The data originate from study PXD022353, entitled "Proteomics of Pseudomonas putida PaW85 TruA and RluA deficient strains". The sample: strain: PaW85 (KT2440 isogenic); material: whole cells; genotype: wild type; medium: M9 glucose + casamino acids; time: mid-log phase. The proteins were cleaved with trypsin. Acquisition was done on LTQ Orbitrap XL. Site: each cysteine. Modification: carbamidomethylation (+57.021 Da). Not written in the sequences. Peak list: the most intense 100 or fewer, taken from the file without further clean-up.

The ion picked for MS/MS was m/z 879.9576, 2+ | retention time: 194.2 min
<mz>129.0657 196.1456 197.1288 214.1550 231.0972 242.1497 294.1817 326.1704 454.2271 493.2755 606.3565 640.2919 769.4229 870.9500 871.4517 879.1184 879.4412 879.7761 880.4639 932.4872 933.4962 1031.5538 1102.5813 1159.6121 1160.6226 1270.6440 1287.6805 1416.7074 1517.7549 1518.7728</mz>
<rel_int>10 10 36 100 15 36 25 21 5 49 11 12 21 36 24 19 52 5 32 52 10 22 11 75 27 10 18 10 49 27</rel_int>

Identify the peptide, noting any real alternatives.
1) QITEQGAVYYIAQFK (prob. 99%)

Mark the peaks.
129.0657 = internal GA; 214.1550 = a2; 231.0972 = internal TE; 242.1497 = b2; 294.1817 = y2; 326.1704 = b3-NH3; 454.2271 = b4-H2O; 493.2755 = y4; 606.3565 = y5; 640.2919 = b6-NH3; 769.4229 = y6; 870.9500 = prec-H2O^2; 871.4517 = prec-H2O^2 13C; 932.4872 = y7; 933.4962 = y7 13C; 1031.5538 = y8; 1102.5813 = y9; 1159.6121 = y10; 1160.6226 = y10 13C; 1270.6440 = y11-NH3; 1287.6805 = y11; 1416.7074 = y12; 1517.7549 = y13

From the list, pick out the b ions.
b2.